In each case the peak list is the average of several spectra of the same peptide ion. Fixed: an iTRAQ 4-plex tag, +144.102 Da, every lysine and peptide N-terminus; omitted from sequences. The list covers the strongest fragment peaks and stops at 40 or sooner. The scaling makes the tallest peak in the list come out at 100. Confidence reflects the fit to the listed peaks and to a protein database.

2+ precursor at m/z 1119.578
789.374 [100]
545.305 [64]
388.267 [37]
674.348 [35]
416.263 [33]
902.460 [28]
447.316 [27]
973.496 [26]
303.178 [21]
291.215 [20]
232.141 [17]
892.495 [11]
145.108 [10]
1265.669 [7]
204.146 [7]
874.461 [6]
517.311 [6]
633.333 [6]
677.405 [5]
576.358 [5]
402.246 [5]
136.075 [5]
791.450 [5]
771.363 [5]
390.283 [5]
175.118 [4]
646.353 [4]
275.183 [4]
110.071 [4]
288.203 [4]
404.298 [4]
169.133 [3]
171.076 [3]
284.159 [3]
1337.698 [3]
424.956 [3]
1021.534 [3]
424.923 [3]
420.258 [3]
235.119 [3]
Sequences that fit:
- SAIEEDIAPFETNTEKR [very high, 99%]
PTMs: only the fixed ones
Formula: C91[13C]6H156N24[15N]2O34
Calculated monoisotopic mass: 2237.1419 Da
Intensity explained: 88%
Residues the ladder does not order: P9-F10
Explained peaks:
175.118 y1
447.316 y2
576.358 y3
677.405 y4
791.450 y5
892.495 y6
1021.534 y7
1265.669 y9
633.333 y9^2
232.141 b1
303.178 b2
416.263 b3
545.305 b4
674.348 b5
789.374 b6
902.460 b7
973.496 b8
771.363 b6-H2O
204.146 a1
275.183 a2
388.267 a3
517.311 a4
646.353 a5
874.461 a7
402.246 EK internal
145.108 cleaved tag

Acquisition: The biological source of the sample is Plasmodium falciparum. Frag. method: HCD.